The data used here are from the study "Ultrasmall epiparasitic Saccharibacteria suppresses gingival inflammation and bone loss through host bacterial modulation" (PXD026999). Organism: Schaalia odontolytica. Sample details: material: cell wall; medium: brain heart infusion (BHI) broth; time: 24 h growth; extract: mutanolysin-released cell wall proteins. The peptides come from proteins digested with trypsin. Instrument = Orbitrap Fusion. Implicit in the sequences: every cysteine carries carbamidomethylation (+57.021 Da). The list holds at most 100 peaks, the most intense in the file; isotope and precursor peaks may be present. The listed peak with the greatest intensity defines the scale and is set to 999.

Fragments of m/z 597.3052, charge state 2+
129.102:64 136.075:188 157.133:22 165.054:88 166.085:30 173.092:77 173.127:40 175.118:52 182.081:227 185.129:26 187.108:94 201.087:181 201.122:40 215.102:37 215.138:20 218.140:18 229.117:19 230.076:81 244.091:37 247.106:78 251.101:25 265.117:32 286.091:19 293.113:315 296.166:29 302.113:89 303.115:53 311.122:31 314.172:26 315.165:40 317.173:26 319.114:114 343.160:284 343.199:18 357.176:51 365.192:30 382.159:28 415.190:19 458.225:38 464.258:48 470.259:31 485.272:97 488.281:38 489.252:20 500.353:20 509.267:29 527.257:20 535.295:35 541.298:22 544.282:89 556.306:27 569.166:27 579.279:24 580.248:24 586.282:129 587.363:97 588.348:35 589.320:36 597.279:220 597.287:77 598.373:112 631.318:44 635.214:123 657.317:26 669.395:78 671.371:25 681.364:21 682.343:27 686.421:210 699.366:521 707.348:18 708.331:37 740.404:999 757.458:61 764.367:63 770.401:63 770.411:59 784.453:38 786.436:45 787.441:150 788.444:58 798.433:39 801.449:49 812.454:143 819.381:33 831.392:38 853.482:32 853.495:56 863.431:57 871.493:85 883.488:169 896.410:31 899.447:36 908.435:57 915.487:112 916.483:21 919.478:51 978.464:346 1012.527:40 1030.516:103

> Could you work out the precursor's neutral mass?
1192.596 Da; that is (m/z − 1.00728) times 2.

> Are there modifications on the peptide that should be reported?
Negative.

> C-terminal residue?
The residue is tyrosine (Y).

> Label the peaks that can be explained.
b6+ 699.366 | y2-H2O+ 293.113 | y1+ 182.081 | imm(Y) 136.075 | b8+ 883.488 | b7+ 812.454 | b5+ 586.282 | internal KDQI 485.272 | a2+ 187.108 | internal DQI 357.176 | b9+ 1012.527 | a7+ 784.453 | b4+ 458.225 | b2+ 215.102 | y2+ 311.122 | internal DQII 470.259 | y3+ 382.159 | b6-NH3+ 682.343 | internal IAE 314.172 | a6+ 671.371 | b6-H2O+ 681.364 | b3+ 343.199

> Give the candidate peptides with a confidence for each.
DVKDQIIAEY (confident)

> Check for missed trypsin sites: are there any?
1 found, after K3.

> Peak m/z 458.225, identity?
m/z 458.225 is labelled b4+, which refers to the first 4 residues (DVKD), charge 1+.